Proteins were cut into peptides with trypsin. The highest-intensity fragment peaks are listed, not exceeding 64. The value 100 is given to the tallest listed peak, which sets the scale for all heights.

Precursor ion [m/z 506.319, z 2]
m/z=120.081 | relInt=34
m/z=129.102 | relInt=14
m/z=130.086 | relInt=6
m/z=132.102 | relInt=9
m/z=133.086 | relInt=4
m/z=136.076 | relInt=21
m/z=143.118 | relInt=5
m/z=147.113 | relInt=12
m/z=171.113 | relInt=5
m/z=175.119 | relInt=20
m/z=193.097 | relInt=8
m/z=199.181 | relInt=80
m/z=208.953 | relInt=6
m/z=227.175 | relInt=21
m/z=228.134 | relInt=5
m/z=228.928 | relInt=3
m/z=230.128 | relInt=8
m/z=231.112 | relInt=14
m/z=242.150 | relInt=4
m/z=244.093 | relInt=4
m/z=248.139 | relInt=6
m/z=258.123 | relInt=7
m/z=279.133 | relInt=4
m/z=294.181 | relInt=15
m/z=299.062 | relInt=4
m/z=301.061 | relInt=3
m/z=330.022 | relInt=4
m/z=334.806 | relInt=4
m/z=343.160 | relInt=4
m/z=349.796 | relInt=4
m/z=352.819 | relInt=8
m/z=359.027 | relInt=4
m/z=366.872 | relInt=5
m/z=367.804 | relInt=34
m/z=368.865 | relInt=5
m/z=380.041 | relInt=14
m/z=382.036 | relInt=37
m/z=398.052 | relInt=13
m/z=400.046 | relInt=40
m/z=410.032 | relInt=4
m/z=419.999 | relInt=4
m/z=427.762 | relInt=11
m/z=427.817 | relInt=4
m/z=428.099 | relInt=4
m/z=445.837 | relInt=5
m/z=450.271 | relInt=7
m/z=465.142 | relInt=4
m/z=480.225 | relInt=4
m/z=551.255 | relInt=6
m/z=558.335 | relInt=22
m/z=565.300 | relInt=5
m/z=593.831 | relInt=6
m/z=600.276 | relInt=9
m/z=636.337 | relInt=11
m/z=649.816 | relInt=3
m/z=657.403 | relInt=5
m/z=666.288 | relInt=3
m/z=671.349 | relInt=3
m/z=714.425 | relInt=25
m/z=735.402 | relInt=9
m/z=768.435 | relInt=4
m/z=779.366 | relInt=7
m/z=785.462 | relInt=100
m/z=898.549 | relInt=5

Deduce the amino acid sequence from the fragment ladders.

Precursor record: m/z 506.319 | charge 2+ | neutral mass 1010.623 Da.

For the y series, read from the C-terminus and start from water plus a proton (19.018):
y1 175.119: +156.101 = R
y? 558.335: +383.216 = unidentified residues
y? 657.403: +99.068 = V
y? 714.425: +57.022 = G
y? 785.462: +71.037 = A
y? 898.549: +113.087 = L/I
Delta mass, final y ion to intact peptide (MH+): 113.08 = L/I

So far the sequence reads LLAGV<gap 383.216>R, with masses in place of the unread parts. Read L as L or I.

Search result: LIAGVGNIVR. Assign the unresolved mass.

GNIV weighs 383.217, for the gap of 383.216.
Total: 1010.624 Da calculated, 1010.623 Da from the precursor.

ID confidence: very high
Fragment matches: 175.119 is y1 | 558.335 is y5 | 657.403 is y6 | 714.425 is y7 | 785.462 is y8 | 898.549 is y9 | 227.175 is b2 | 768.435 is y8-NH3 | 199.181 is a2 | 228.134 is internal-AGV | 242.150 is internal-IAG